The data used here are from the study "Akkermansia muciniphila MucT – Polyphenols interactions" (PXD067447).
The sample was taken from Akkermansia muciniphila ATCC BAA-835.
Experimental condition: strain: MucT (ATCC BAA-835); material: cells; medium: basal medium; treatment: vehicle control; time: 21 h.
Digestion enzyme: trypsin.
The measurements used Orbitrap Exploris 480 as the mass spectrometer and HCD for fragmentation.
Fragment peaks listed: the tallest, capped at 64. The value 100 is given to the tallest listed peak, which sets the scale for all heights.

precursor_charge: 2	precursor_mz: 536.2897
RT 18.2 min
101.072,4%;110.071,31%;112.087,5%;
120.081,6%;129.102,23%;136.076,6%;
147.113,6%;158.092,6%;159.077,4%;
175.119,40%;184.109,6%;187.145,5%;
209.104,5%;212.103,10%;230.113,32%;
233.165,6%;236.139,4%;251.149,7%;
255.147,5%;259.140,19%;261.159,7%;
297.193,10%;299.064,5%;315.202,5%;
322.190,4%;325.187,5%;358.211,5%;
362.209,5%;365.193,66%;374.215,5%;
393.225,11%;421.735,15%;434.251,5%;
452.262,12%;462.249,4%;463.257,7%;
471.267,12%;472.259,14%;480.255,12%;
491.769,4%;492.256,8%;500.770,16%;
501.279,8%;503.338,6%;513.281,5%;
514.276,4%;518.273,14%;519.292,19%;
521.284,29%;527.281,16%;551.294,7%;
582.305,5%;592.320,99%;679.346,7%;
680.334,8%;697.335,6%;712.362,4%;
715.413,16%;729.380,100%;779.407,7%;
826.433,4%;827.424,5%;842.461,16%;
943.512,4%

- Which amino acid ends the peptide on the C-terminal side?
  R, arginine.

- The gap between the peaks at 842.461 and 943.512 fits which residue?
  Gap of 101.051 observed, consistent with residue mass 101.048 for threonine (T).

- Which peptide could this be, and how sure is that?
  AGTLHAQFAR
Assignment confidence: 99%

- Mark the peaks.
  729.38 = y6, 592.32 = y5, 365.19 = y6^2+, 175.12 = y1, 230.11 = b3, 110.07 = imm(H), 521.28 = y4, 500.77 = y9^2+, 527.28 = precursor-H2O^2+, 842.46 = y7, 421.74 = y7^2+, 472.26 = y8^2+, 452.26 = a5, 480.26 = b5, 393.23 = y3, 212.10 = b3-H2O, 492.26 = y9-NH3^2+, 551.29 = b6, 463.26 = y8-H2O^2+, 251.15 = internal LH, 679.35 = b7, 158.09 = y1-NH3, 120.08 = imm(F), 325.19 = b4-H2O, 209.10 = internal HA, 112.09 = imm(R-NH3), 322.19 = internal LHA, 943.51 = y8, 101.07 = a2, 462.25 = b5-H2O, 159.08 = internal GT, 491.77 = y9-H2O^2+